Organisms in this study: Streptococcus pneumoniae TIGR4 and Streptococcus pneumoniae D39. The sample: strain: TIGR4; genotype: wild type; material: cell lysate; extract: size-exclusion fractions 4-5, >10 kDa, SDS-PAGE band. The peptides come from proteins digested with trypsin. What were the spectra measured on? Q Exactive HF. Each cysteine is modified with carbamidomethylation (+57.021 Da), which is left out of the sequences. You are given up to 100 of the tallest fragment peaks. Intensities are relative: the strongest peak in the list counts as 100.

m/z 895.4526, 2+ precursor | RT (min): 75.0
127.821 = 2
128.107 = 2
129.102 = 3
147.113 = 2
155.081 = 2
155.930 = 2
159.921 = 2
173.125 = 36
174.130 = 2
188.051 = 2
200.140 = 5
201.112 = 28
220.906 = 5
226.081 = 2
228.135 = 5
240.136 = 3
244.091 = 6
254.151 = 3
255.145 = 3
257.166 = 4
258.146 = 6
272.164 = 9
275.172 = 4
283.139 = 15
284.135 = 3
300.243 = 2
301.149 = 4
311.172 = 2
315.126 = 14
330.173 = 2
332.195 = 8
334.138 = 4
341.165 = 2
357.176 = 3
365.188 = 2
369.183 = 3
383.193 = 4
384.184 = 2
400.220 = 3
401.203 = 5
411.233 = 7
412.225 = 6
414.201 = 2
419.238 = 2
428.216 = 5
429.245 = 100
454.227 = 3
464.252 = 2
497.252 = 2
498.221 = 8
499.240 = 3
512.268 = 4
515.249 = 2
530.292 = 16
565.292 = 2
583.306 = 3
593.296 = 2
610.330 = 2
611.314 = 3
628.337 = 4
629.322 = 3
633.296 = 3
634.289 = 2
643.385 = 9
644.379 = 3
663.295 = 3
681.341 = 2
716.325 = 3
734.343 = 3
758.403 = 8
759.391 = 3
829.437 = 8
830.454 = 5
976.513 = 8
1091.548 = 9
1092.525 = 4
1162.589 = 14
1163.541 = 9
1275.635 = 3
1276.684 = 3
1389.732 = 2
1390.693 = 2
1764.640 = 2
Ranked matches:
1. TVAENLADFADLTPGQK - secure, 99%
Chemical formula: C78H124N20O28
Calculated mass: 1788.8894 Da
Precursor mass error: +0.7 ppm
Bond coverage: 14 of 16
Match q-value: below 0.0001
Protein: Dihydroxy-acid dehydratase (ilvD, Q04I44)
Precursor neutral mass: 1788.891 Da
Order taken from the database: T1-A3
Ion assignments: 147.113 -> y1, 275.172 -> y2, 332.195 -> y3, 429.245 -> y4, 530.292 -> y5, 643.385 -> y6, 758.403 -> y7, 829.437 -> y8, 976.513 -> y9, 1091.548 -> y10, 1162.589 -> y11, 1275.635 -> y12, 272.164 -> b3, 401.203 -> b4, 515.249 -> b5, 628.337 -> b6, 129.102 -> y1-H2O, 258.146 -> y2-NH3, 411.233 -> y4-H2O, 412.225 -> y4-NH3, 629.322 -> y12-H2O(2+), 254.151 -> b3-H2O, 383.193 -> b4-H2O, 498.221 -> b5-NH3, 610.330 -> b6-H2O, 611.314 -> b6-NH3, 155.081 -> int PG, 200.140 -> int NL-CO, 228.135 -> int NL, 283.139 -> int PGQ, 334.138 -> int ADF, 357.176 -> int ENL, 414.201 -> int VAEN, 428.216 -> int AENL